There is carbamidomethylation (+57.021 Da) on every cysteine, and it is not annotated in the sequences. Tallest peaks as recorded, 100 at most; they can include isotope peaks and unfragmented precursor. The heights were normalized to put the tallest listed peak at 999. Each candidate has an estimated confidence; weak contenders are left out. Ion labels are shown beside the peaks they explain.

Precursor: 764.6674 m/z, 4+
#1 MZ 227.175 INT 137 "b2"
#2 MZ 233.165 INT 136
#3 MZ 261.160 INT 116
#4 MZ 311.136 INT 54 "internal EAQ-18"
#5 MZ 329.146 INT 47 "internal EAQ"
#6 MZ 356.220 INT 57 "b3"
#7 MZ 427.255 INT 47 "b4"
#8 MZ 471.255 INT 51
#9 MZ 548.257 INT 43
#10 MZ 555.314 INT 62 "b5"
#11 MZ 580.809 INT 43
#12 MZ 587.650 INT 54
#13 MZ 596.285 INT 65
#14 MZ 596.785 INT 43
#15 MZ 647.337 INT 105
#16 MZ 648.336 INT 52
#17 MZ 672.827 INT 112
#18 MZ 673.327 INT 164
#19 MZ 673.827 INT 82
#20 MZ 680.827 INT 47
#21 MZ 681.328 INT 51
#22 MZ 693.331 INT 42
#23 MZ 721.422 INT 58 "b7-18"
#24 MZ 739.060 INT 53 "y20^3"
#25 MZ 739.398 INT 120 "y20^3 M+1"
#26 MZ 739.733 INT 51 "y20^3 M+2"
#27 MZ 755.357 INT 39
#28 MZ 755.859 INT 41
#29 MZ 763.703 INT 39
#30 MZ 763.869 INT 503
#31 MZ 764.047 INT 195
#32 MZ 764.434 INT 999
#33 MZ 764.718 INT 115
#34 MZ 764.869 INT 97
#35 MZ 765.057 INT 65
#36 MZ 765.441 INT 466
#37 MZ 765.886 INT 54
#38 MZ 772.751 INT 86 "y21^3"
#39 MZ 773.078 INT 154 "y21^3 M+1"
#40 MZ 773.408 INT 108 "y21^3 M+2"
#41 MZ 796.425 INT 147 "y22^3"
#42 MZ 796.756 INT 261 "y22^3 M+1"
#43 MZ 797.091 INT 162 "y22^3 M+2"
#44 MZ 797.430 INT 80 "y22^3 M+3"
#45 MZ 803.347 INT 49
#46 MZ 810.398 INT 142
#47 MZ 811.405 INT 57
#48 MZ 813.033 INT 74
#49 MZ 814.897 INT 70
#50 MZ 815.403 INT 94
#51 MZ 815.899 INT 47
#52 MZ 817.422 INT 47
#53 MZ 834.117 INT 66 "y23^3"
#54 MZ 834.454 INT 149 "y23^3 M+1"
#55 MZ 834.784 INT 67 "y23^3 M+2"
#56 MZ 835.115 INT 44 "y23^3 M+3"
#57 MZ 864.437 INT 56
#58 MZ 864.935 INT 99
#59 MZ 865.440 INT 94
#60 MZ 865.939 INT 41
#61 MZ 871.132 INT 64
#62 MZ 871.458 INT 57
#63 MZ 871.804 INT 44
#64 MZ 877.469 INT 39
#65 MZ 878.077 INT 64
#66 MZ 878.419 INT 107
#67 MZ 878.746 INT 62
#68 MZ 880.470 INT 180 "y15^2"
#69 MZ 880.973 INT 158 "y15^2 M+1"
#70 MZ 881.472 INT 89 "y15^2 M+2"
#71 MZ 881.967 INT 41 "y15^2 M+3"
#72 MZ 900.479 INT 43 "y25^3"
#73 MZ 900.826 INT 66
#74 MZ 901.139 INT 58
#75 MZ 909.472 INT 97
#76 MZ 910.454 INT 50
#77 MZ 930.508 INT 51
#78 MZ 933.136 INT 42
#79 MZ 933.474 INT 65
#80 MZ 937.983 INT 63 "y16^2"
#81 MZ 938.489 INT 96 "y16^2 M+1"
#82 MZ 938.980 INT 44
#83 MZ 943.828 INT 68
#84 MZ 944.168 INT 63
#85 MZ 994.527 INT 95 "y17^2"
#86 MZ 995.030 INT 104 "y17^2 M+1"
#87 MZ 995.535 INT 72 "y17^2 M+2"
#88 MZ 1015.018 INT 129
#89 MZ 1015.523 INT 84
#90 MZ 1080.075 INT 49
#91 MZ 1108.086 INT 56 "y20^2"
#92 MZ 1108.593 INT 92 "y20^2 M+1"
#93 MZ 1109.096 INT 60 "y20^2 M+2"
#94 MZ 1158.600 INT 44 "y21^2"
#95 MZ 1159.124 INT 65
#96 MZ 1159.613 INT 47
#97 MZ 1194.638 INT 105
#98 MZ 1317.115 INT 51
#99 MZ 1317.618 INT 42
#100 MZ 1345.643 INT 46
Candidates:
1) LLEAQIATGGIIDPVHSHRVPVDVAYQR at M+1: 0.90
Modified residues: none
Matched intensity: 34%
Backbone bonds with an ion: 10 of 27
Source protein: Plectin (PLEC, Q15149)
Protein positions: 3601-3628
Taxon: Homo sapiens
Measured neutral mass: 3054.640 Da (M+1 peak)
Order taken from the database: G9-I11, P14-R28

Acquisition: The sample under study is from Homo sapiens. Sample details: strain: U2OS; treatment: untreated; time: 0 h; extract: His10-SUMO-2 conjugate purification (denaturing). Digestion was done with trypsin. Fragmentation: HCD.